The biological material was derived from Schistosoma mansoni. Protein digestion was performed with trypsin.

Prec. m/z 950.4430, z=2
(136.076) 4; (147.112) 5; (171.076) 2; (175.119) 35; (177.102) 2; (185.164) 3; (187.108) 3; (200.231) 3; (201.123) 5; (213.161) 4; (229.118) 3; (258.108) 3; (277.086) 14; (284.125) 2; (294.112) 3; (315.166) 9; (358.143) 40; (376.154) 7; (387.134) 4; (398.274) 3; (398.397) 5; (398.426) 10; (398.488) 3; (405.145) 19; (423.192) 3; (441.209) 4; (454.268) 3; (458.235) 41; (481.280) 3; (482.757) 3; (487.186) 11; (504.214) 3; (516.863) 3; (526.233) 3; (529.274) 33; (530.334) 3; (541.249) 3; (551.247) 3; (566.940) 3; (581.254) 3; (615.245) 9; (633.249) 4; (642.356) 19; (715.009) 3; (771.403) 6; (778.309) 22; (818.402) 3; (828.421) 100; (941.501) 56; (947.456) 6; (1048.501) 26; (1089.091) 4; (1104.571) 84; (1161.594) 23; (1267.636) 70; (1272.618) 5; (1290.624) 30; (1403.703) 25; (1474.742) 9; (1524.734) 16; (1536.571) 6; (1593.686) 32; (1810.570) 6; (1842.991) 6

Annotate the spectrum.
136.076 immonium Y, 175.119 y(1), 201.123 a(2), 229.118 b(2), 258.108 internal EQ, 277.086 internal M[+15.9949]E, 284.125 internal PAD, 358.143 b(3)-H2O, 376.154 b(3), 387.134 internal M[+15.9949]EQ-H2O, 405.145 internal M[+15.9949]EQ, 441.209 y(4)-NH3, 458.235 y(4), 487.186 b(4)-H2O, 504.214 internal VM[+15.9949]EQ, 529.274 y(5), 615.245 b(5)-H2O, 633.249 b(5), 642.356 y(6), 771.403 y(7), 778.309 b(6)-H2O, 828.421 y(8), 941.501 y(9), 1104.571 y(10), 1267.636 y(11), 1524.734 y(13)

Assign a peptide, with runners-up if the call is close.
* EVM[+15.9949]EQYYIGEIAPADR: high, 99%

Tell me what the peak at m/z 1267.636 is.
The m/z 1267.636 peak is y(11), meaning the last 11 residues (YYIGEIAPADR), charge 1+.